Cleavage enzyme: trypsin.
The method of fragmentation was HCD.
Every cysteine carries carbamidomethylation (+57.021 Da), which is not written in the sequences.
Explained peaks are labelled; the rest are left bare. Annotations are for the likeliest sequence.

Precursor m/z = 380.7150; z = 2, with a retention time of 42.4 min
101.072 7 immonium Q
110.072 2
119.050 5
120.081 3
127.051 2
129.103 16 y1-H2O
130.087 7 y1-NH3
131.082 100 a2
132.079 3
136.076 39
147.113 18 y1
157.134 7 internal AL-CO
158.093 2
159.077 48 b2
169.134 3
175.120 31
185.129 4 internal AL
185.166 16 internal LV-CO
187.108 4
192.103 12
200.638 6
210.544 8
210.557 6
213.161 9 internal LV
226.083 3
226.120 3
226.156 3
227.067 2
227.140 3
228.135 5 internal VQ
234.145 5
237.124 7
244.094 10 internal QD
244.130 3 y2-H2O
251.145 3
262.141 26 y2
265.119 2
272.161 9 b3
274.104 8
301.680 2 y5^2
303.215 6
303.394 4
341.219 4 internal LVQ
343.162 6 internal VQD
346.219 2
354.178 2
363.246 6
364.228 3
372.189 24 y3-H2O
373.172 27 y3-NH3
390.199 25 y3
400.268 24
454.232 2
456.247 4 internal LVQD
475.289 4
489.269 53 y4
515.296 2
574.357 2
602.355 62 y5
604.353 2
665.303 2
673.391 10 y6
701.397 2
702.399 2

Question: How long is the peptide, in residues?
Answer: 7 residues long.

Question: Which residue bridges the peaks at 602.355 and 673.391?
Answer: The spacing comes out at 71.036. That corresponds to alanine (A), residue mass 71.037.

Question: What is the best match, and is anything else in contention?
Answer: SALVQDK, 0.99

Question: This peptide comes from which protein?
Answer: Succinate-semialdehyde dehydrogenase (Ssadh, Q9VBP6), residues 24 to 30.

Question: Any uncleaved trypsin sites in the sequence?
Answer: Count: 0.

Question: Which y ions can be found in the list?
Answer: y1, y2, y3, y4, y5 and y6.